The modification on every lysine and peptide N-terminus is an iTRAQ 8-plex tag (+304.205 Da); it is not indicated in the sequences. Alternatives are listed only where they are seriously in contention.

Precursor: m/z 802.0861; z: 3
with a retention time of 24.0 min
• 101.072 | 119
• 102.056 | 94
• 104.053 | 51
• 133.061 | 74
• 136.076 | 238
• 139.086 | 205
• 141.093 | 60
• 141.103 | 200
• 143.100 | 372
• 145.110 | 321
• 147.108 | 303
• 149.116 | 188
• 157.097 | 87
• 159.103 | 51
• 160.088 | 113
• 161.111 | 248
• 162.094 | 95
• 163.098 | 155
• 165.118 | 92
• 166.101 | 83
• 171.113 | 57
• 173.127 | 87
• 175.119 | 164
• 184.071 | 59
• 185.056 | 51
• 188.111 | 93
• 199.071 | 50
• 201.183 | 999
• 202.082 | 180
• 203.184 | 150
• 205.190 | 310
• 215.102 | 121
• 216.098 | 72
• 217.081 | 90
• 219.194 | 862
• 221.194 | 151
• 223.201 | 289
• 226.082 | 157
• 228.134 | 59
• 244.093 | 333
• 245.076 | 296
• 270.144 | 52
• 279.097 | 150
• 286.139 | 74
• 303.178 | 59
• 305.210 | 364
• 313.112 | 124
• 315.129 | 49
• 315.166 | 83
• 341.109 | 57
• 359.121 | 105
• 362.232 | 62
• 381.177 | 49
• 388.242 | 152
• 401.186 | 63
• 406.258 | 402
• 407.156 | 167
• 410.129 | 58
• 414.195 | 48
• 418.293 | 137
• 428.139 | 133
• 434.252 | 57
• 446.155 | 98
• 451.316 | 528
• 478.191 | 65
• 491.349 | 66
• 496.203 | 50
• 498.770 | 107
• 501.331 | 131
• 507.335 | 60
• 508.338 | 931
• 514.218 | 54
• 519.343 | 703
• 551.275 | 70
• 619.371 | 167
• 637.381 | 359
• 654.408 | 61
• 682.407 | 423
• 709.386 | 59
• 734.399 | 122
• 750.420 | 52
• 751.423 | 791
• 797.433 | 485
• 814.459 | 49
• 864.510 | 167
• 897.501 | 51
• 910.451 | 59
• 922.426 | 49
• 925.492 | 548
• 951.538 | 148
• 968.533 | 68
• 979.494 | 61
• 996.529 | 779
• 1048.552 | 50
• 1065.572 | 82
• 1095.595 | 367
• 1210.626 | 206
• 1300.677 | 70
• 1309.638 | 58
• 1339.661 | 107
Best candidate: TIYDQAVDENSLNEGK, secure
Mods: only the fixed ones; Calculated monoisotopic mass: 2403.2379 Da; Error: -0.6 ppm; Intensity explained: 58%; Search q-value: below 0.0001; Order not fixed by the main ion series: none
Fragment assignments: 508.338 (y2), 751.423 (y4), 996.529 (b6), 519.343 (b2), 925.492 (b5), 451.316 (y1), 797.433 (b4), 682.407 (b3), 406.258 (b1), 1095.595 (b7), 305.210 (cleaved tag), 637.381 (y3), 244.093 (int. DQ), 245.076 (int. DE), 136.076 (Imm-Y), 1210.626 (b8), 202.082 (int. NS), 864.510 (y5), 407.156 (int. YDQ), 619.371 (y3-18), 279.097 (int. YD), 951.538 (y6), 501.331 (b2-18), 734.399 (y4-17), 215.102 (int. VD), 101.072 (Imm-Q), 1339.661 (b9), 359.121 (int. DEN), 102.056 (Imm-E), 217.081 (int. DE-28), 315.166 (int. NSL), 1065.572 (y7), 286.139 (int. AVD), 216.098 (int. DQ-28), 968.533 (a6), 491.349 (a2), 478.191 (int. YDQA), 979.494 (b6-17), 654.408 (a3), 228.134 (int. LN), 184.071 (int. NS-18), 1309.638 (y9), 171.113 (int. AV), 341.109 (int. DEN-18), 897.501 (a5), 1048.552 (y7-17), 315.129 (int. DQA), 414.195 (int. DQAV)

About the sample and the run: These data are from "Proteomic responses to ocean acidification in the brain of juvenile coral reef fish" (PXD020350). Organism: Acanthochromis polyacanthus. Experimental condition: material: whole brain; time: juvenile, 5 weeks old; extract: protein, tryptic peptides, SCX fractionated; mixed channels: control and elevated CO2 (short-term, long-term, inter-generational) for sensitive and tolerant parental phenotypes. Digest: trypsin. Instrument = Q Exactive HF.